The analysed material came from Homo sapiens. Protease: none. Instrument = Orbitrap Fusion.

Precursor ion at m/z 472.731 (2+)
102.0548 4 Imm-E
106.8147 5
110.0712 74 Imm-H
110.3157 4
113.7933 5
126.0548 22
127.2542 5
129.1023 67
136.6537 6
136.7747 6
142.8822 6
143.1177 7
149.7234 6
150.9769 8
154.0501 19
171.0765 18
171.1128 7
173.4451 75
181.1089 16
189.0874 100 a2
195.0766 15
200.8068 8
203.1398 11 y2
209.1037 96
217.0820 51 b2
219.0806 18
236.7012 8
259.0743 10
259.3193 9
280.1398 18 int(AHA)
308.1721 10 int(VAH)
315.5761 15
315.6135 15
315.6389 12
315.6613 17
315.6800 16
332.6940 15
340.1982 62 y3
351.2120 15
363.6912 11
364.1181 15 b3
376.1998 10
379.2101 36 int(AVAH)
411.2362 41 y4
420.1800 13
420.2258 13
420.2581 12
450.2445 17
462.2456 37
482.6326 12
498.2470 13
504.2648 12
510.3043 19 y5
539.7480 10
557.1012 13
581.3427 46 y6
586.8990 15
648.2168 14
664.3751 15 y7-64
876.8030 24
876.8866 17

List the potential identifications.
#1 SEM(ox)AVAHAL	firm